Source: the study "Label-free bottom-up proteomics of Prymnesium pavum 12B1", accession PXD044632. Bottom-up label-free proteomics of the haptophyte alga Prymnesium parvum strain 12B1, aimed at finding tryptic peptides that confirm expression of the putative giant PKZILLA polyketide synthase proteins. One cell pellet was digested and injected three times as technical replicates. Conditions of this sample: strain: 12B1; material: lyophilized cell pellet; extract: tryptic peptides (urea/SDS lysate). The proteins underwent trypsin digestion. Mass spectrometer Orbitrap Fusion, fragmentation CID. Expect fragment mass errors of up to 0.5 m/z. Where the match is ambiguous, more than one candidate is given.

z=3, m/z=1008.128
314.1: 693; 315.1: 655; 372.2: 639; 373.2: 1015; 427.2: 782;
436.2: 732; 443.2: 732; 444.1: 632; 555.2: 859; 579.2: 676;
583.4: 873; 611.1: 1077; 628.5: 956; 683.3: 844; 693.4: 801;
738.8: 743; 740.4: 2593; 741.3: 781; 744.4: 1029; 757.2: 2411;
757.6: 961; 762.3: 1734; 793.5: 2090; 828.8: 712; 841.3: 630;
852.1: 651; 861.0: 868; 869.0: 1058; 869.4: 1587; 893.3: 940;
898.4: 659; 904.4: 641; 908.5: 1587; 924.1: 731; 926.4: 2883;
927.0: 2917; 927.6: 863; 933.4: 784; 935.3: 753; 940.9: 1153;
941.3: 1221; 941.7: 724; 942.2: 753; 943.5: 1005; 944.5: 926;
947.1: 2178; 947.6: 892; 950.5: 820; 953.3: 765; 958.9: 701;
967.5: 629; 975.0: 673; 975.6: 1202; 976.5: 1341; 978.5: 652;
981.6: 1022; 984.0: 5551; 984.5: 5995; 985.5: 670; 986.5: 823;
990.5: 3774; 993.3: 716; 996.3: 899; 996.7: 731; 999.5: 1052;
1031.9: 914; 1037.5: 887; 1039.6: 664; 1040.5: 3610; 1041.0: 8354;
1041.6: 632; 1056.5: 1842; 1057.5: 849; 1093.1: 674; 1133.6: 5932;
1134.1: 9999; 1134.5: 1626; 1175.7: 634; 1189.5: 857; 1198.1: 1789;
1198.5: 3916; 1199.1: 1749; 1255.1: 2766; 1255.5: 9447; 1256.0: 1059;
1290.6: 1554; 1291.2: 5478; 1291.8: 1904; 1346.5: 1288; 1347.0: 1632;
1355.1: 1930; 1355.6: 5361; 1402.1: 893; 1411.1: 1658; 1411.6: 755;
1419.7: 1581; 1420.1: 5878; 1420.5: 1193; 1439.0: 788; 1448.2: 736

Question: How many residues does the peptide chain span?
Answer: It has 25 residues.

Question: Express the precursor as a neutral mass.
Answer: 3021.362 Da, where the mass equals 3 times (m/z − 1.00728).

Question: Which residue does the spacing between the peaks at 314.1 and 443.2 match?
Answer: The residue matching the gap of 129.1 is glutamate (E), residue mass 129.0.

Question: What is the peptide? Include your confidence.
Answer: ALEEANEWLDDNQEAEKEDFEEKLK
Reliability: very strong, 99%

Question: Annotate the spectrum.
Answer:
b3	314.1
b4	443.2
y9^2	583.4
b7-NH3	740.4
b7-NH3 13C	741.3
b7	757.2
y6	793.5
y14^2	869.4
y7	908.5
y15^2 or b8-NH3	926.4
b8	943.5
y23^3	947.1
y16-H2O^2	975.0
y16^2	984.0
y8	1037.5
b9-NH3	1039.6
y17^2	1040.5
b9	1056.5
b9 13C	1057.5
y18^2	1133.6
y19^2	1198.5
y20^2	1255.5
y21^2	1290.6
y22^2	1355.6
y23^2	1420.1

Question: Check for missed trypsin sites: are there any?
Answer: The sequence shows 2: after K17 and K23.

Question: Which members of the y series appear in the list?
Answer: y6, y7, y8, y9, y14, y16, y17, y18, y19, y20, y21, y22 and y23.